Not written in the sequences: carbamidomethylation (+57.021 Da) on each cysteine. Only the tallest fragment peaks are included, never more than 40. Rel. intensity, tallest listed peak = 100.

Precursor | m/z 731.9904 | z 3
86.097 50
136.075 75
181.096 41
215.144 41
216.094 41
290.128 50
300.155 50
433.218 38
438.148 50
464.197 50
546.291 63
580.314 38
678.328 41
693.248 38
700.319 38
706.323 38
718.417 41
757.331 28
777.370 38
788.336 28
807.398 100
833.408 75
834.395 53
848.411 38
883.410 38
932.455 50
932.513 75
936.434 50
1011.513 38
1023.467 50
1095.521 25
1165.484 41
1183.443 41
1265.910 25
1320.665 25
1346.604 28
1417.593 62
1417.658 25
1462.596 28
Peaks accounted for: y4 = 433.22 | y5 +L = 546.29 | y6 +C = 706.32 | y7 +T = 807.40 | y8 +E = 936.43 | y9 +S = 1023.47 | y10 +C = 1183.44 | y11 +Y = 1346.60 | y12 +A = 1417.59 | b3 +DAI = 300.16 | b7 = 678.33 | b8 +V = 777.37 | b9 +A = 848.41 | b10 +Y = 1011.51 | y10-H2O = 1165.48 | y12-H2O^2 = 700.32 | imm(L/I) = 86.10 | imm(Y) = 136.08
Peptide call: DAIYSGAVAYCSETCLNDKG
Estimated confidence: near certain
Not ruled out: none in contention
Modifications: only the fixed ones; Elemental formula: C91H140N24O35S2; Calculated mass: 2192.9354 Da; Matched intensity: 50%

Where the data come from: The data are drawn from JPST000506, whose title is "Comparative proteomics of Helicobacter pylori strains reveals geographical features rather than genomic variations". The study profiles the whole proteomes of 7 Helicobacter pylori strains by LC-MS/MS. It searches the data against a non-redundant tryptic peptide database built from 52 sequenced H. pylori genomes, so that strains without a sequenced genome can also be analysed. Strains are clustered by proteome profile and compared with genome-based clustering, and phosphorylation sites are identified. Experimental condition: organism: Helicobacter pylori. The digest was prepared with trypsin.